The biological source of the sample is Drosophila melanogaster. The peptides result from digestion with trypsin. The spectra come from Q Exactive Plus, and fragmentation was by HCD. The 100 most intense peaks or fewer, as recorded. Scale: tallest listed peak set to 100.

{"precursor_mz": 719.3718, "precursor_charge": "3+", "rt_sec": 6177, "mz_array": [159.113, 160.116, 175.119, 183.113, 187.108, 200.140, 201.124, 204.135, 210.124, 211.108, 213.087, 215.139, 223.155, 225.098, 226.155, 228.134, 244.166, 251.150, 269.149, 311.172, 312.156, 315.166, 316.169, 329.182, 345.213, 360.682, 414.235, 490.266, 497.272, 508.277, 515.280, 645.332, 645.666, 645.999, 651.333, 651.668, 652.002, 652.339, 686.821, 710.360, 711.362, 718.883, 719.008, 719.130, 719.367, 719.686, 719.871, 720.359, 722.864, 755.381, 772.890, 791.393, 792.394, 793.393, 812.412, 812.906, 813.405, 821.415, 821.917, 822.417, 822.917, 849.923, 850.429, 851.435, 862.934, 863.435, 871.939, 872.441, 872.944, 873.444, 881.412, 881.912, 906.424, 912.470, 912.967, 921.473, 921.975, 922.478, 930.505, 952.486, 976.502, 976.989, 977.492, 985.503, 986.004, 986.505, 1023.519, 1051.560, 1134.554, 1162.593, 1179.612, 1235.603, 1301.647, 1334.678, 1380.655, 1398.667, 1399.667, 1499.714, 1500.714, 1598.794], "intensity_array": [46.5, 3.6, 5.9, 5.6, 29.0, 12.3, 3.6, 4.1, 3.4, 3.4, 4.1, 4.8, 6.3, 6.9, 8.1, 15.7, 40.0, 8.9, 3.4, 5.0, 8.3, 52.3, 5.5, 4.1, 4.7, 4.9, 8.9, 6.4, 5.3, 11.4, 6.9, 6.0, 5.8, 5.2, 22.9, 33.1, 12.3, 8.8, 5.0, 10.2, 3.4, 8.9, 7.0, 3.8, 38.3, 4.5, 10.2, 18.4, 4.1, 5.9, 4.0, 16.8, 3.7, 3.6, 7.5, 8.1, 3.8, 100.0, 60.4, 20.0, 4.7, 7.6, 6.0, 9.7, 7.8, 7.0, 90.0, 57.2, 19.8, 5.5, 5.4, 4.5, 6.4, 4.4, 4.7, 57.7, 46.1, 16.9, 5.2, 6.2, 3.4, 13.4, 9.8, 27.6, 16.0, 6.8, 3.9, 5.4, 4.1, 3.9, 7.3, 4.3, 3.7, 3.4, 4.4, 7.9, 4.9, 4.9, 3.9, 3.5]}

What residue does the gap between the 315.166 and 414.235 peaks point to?
The spacing comes out at 99.069. That corresponds to valine (V), residue mass 99.068.

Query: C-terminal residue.
Lysine (K)

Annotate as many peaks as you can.
mz,ion
159.113,a2
160.116,a2+i
183.113,internal VT-H2O
187.108,b2
200.140,internal VQ-CO
201.124,internal VT
213.087,internal PD
226.155,y2-H2O
228.134,internal VQ
244.166,y2
311.172,internal QVT-H2O
312.156,y5(2+)
315.166,b3
316.169,b3+i
329.182,internal QVT
345.213,y3
360.682,y6(2+)
414.235,b4
490.266,y4-H2O
497.272,b5-H2O
508.277,y4
515.280,b5
710.360,b14-NH3(2+)
719.367,prec(3+)
772.890,y14(2+)
791.393,y7
792.394,y7+i
793.393,y7+2i
812.412,y15-H2O(2+)
812.906,y15-NH3(2+)
813.405,y15-NH3(2+)+i
821.415,y15(2+)
821.917,y15(2+)+i
822.417,y15(2+)+2i
822.917,y15(2+)+3i
862.934,y16-H2O(2+)
863.435,y16-H2O(2+)+i
871.939,y16(2+)
872.441,y16(2+)+i
872.944,y16(2+)+2i
873.444,y16(2+)+3i
906.424,y8
912.470,y17-H2O(2+)
912.967,y17-H2O(2+)+i
921.473,y17(2+)
921.975,y17(2+)+i
922.478,y17(2+)+2i
976.502,y18-H2O(2+)
976.989,y18-NH3(2+)
977.492,y18-NH3(2+)+i
985.503,y18(2+)
986.004,y18(2+)+i
986.505,y18(2+)+2i
1301.647,y12

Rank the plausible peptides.
SVQVTPSRPLNADAPDYTPK [confident, 99%]

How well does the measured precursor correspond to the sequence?
m/z calculated: 719.3709. Resulting error: +1.2 ppm.